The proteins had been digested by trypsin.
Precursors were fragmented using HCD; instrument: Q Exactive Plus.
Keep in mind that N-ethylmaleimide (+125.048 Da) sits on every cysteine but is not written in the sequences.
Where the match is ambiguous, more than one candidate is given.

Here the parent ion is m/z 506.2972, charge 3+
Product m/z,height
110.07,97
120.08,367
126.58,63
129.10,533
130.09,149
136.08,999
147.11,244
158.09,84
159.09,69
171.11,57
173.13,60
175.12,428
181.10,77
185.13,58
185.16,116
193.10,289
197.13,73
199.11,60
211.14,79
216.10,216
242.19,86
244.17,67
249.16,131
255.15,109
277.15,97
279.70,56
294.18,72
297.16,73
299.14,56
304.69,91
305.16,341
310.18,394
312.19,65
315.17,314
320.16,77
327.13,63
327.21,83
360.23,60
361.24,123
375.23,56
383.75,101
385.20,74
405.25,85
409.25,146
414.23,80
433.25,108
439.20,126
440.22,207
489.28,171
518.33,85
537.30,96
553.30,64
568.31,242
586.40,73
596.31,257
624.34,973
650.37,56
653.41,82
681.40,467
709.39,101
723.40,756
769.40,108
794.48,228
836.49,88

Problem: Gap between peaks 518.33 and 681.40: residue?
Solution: Here the gap is 163.07, a match for tyrosine (Y) with its residue mass of 163.06.

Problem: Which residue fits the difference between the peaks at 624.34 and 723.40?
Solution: It works out to 99.06, which fits valine (V) (residue mass 99.07).

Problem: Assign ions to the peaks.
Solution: 147.11 y1 +K; 310.18 y2 +Y; 409.25 y3 +V; 537.30 y4 +Q; 624.34 y5 +S; 723.40 y6 +V; 836.49 y7 +I; 242.19 b2 +IK; 518.33 b4 +IY; 681.40 b5 +Y; 794.48 b6 +I; 129.10 y1-H2O; 130.09 y1-NH3; 653.41 a5; 216.10 int SQ; 249.16 int IY-CO; 277.15 int IY; 297.16 int VSQ-H2O; 299.14 int YY-CO; 315.17 int VSQ; 327.13 int YY; 405.25 int KIY; 414.23 int VSQV; 440.22 int IYY; 553.30 int IYYI; 568.31 int KIYY; 136.08 imm Y

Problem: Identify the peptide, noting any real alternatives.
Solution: IKIYYIVSQVYK (0.99)

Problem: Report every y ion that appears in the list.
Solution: y1, y2, y3, y4, y5, y6 and y7.

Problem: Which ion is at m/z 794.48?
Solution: m/z 794.48 corresponds to b6, i.e. the first 6 residues (IKIYYI), charge 1+.

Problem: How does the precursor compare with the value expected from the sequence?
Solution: theoretical_mz=506.2973; error=-0.2 ppm.